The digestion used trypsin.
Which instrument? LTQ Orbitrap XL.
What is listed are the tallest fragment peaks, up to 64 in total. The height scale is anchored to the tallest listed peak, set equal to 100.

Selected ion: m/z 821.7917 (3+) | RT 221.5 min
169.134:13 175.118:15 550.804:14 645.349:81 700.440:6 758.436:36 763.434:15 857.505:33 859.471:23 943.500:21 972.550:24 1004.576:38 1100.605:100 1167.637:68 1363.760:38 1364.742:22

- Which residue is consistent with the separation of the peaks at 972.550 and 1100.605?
  A gap of 128.055 fits glutamine (Q), residue mass 128.059.

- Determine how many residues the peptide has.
  20 amino acid residues.

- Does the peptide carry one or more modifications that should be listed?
  Negative.

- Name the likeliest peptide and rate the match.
  TPYRIDILQPVYFVLPNMKR, probability 90%

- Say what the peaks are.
  y1+ (175.118), b9++ (550.804), y5+ (645.349), y6+ (758.436), y7+ (857.505), b7+ (859.471), b8+ (972.550), y8+ (1004.576), b9+ (1100.605), y9+ (1167.637), y11+ (1363.760)

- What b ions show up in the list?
  b7, b8 and b9.

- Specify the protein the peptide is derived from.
  Phenylalanine-4-hydroxylase (phhA, Q88EH3), residues 211 to 230.

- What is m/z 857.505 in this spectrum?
  m/z 857.505 corresponds to y7+, i.e. the last 7 residues (VLPNMKR), charge 1+.

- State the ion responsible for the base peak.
  m/z 1100.605 is assigned as b9+, that is, the first 9 residues (TPYRIDILQ), charge 1+.